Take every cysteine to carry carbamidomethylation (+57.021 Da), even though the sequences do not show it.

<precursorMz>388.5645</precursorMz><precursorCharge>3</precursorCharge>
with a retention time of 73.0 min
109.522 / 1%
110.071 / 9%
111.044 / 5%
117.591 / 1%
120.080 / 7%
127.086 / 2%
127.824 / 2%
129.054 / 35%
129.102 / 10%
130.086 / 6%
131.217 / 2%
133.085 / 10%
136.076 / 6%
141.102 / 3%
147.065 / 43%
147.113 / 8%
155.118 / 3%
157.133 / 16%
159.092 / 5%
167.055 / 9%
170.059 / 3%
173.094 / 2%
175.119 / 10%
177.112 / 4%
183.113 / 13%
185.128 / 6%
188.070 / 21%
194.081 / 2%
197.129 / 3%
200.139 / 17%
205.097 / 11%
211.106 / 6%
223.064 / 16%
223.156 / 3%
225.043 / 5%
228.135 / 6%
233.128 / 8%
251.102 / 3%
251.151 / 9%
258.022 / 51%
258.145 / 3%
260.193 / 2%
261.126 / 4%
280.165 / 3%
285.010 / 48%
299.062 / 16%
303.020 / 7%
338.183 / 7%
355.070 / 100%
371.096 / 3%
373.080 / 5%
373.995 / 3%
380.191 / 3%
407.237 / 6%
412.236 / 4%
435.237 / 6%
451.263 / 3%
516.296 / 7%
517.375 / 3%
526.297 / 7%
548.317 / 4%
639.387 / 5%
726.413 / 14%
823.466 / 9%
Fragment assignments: 147.11 is y1 +K | 526.30 is y4 +HLE | 639.39 is y5 +L | 726.41 is y6 +S | 823.47 is y7 +P | 412.24 is y7^2 | 228.14 is b2 +LN | 129.10 is y1-H2O | 130.09 is y1-NH3 | 258.15 is y2-H2O | 211.11 is b2-NH3 | 200.14 is a2 | 110.07 is imm H
Possible peptides:
1) LNLPSLHLEK [fairly high, 90%]
Calculated mass: 1162.6710 Da
Matched intensity: 16%
Backbone bonds with an ion: 6 of 9
Precursor neutral mass: 1162.672 Da
Order taken from the database: L1-N2, H7-E9

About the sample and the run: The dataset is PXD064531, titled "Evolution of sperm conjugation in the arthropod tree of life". Digested with trypsin. The instrument in this experiment was Orbitrap Fusion Lumos.